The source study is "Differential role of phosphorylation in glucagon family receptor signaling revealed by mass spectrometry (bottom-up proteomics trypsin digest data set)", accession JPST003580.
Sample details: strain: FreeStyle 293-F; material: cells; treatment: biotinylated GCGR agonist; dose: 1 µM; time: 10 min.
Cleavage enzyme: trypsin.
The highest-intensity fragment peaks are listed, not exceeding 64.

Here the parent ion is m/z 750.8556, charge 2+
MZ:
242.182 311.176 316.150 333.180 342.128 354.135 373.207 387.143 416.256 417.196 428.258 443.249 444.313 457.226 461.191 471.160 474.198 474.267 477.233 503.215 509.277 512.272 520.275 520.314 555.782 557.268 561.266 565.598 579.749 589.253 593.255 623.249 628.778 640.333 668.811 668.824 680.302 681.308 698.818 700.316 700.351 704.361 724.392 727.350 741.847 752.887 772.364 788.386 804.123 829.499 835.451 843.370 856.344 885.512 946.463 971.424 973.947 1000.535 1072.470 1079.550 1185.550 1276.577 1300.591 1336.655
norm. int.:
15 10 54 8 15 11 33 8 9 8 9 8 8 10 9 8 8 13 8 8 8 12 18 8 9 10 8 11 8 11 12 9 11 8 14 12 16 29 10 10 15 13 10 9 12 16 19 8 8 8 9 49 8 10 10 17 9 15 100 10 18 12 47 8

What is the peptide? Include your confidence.
1. SLDLTQYC[Carbamidomethyl]FPEK (confident)

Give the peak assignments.
316.150 = b3, 373.207 = y3, 443.249 = internal-LDLT, 512.272 = b5-18, 520.275 = y4, 640.333 = b6-18, 680.302 = y5, 698.818 = y11-17(2+), 741.847 = prec-18(2+), 843.370 = y6, 971.424 = y7, 1072.470 = y8, 1185.550 = y9, 1300.591 = y10

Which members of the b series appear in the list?
b3.